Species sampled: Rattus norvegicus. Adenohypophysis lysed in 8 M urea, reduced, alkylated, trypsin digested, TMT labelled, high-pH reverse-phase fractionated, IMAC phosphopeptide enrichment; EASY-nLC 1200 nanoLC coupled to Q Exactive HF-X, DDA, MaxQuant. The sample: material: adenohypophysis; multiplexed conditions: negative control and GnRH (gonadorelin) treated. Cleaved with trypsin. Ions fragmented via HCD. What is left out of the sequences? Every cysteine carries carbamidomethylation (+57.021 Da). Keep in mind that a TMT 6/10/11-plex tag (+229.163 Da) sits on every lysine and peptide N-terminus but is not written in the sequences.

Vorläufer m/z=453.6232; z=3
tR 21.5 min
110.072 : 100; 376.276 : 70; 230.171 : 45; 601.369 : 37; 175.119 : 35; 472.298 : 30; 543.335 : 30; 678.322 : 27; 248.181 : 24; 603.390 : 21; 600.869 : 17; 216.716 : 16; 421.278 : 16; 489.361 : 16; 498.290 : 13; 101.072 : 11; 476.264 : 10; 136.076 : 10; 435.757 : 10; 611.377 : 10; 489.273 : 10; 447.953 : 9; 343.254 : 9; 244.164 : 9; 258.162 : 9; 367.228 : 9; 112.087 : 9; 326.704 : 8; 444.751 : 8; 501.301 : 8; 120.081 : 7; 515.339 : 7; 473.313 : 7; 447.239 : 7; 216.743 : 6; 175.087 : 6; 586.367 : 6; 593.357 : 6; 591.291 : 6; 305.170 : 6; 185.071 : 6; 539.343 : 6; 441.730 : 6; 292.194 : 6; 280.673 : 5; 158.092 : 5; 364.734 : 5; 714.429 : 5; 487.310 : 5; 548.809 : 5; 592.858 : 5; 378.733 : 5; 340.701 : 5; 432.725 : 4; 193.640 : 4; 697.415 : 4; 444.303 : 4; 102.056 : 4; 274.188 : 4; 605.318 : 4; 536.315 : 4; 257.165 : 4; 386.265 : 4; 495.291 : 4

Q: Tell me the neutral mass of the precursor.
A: Applying (m/z − 1.00728) × 3 yields 1357.848 Da.

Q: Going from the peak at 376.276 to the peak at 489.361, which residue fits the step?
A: The gap amounts to 113.085; the matching residue is leucine or isoleucine (L/I) at residue mass 113.084.

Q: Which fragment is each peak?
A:
376.276	y1 +K
489.361	y2 +L
193.640	b1 2+ +R
258.162	b2 2+ +E
378.733	b4 2+ +IQ
435.757	b5 2+ +N
714.429	y4-NH3
498.290	b2-NH3
611.377	b3-NH3
447.953	precursor-NH3 3+
101.072	imm Q
102.056	imm E
112.087	imm R-NH3
230.171	intact tag

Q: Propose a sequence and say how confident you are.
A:
1. REIQNLK	almost certain

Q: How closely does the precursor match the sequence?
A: The theoretical value, m/z 453.6222, yields a relative error of +2.2 ppm.

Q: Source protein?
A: 5'-AMP-activated protein kinase catalytic subunit alpha-2 (Prkaa2, Q09137), residues 63 to 69 (shared; other genes: 1).

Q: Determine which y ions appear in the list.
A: y1 and y2.